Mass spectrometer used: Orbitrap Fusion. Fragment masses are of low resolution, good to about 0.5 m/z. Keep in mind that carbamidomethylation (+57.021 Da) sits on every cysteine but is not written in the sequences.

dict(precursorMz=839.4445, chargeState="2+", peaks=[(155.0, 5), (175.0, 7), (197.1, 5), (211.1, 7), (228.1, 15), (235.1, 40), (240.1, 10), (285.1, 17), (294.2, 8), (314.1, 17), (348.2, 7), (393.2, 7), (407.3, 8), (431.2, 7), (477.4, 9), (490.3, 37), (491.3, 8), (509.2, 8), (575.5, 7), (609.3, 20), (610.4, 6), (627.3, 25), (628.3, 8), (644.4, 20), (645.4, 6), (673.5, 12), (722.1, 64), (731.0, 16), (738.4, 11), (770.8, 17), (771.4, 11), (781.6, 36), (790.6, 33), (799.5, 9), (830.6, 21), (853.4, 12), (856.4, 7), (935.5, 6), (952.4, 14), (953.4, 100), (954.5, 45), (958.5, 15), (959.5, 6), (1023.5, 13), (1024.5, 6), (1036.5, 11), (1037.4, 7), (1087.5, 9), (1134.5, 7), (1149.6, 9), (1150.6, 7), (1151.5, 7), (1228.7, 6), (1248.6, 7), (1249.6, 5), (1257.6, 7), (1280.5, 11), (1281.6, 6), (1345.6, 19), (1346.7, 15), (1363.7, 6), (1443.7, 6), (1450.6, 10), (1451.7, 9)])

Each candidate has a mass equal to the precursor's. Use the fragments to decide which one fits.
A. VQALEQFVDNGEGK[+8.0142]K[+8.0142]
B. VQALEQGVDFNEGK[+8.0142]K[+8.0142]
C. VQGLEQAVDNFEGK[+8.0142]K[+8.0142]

C fits best.

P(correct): 0.99
Fragment matches: [(155.0, "y1"), (348.2, "y3"), (738.4, "y6"), (853.4, "y7"), (952.4, "y8"), (1023.5, "y9"), (1151.5, "y10"), (1280.5, "y11"), (1450.6, "y13"), (228.1, "b2"), (285.1, "b3"), (935.5, "y8-NH3"), (1134.5, "y10-NH3"), (211.1, "b2-NH3"), (509.2, "b5-H2O"), (1036.5, "b10-H2O"), (627.3, "a6"), (830.6, "prec-H2O 2+"), (1024.5, "y9 13C"), (1281.6, "y11 13C"), (1451.7, "y13 13C")]